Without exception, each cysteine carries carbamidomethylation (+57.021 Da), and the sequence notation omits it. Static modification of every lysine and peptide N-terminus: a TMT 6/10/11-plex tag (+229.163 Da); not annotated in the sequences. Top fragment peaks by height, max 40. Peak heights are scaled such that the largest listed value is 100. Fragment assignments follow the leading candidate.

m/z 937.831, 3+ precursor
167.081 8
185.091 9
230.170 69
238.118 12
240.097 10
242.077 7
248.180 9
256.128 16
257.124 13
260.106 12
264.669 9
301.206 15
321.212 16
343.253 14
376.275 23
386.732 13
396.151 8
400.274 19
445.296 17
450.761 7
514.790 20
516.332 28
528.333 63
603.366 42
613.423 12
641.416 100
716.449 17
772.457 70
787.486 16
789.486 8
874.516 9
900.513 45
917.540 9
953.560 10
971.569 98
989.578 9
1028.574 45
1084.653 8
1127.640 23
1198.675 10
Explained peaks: y1 at 376.28 | b1 at 301.21 | b2 at 400.27 | b3 at 528.33 | b4 at 641.42 | b5 at 772.46 | b6 at 900.51 | b7 at 1028.57 | b8 at 1127.64 | b9 at 1198.68 | y2-H3PO4 at 445.30 | y3-H3PO4 at 516.33 | y4-H3PO4 at 603.37 | y5-H3PO4 at 716.45 | y6-H3PO4 at 787.49 | y7-H3PO4 at 874.52 | y8-H3PO4 at 971.57 | y9-H3PO4 at 1084.65 | a4 at 613.42 | int. PS-H2O at 167.08 | int. PS at 185.09 | int. PSA-H2O at 238.12 | int. PSA at 256.13 | int. QQ at 257.12 | int. MQ at 260.11 | cleaved tag at 230.17
What it could be: {"AVQLMQQVASNGATLPSALSAS[Phospho]K via the M+1 peak": "high"}
PTMs: phosphorylation on S22
Backbone bonds with an ion: 10 of 22
From protein: BAR/IMD domain-containing adapter protein 2 (BAIAP2, Q9UQB8)
Position in protein: 240-262

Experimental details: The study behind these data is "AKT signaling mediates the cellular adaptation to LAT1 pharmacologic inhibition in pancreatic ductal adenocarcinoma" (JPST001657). Organism(s): Homo sapiens. The proteins were cleaved with trypsin. Mass spectrometer: Q Exactive.